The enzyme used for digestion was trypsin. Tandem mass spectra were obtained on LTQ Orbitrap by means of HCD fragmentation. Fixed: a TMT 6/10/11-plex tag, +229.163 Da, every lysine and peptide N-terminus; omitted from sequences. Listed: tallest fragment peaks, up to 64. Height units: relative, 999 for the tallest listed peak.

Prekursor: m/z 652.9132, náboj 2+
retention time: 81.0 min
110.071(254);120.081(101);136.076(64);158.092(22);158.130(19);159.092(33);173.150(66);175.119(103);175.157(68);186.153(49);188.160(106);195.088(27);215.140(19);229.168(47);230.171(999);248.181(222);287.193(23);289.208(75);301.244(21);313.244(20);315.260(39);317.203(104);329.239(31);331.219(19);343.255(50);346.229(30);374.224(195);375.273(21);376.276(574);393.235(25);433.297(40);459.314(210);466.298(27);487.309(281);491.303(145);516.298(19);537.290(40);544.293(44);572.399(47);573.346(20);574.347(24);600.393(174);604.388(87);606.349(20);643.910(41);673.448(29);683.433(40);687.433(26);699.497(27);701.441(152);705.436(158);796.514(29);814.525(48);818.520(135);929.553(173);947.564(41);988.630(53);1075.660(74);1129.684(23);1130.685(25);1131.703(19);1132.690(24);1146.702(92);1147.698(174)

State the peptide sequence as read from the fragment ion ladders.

The neutral mass is 1303.812 Da for the 2+ precursor at m/z 652.9132.

y ions, from the C-terminus, starting at water plus a proton (19.018):
y1 376.276: +357.258 = K(+229.16)
y2 491.303: +115.027 = D
y3 604.388: +113.085 = L/I
y4 705.436: +101.048 = T
y5 818.520: +113.084 = L/I
y7 988.630: +170.110 = maybe A + V, or G + L/I; order not shown
From the final y ion to the whole peptide (MH+): 316.19 = S with the terminal +229.16

b-ion series, N-terminus onward, starting at 1.007 (a proton):
b1 317.203: +316.196 = S with the terminal +229.16
b2 374.224: +57.021 = G
b3 487.309: +113.085 = L/I
b4 600.393: +113.084 = L/I
b5 701.441: +101.048 = T
b6 814.525: +113.084 = L/I
b7 929.553: +115.028 = D
End of the b ladder to MH+ - H2O: 357.26 = K(+229.16)

The peptide SGILTLDK is the match, with a theoretical mass of 1303.812 Da. Caveat: nothing in these steps tells L from I.

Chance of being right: 99%
Fragment ions: y1 (376.28), y2 (491.30), y3 (604.39), y4 (705.44), y5 (818.52), y7 (988.63), b1 (317.20), b2 (374.22), b3 (487.31), b4 (600.39), b5 (701.44), b6 (814.53), b7 (929.55), b5-H2O (683.43), b6-H2O (796.51), a1 (289.21), a2 (346.23), a3 (459.31), a4 (572.40), a5 (673.45), precursor-H2O++ (643.91), internal LT (215.14), cleaved tag (230.17)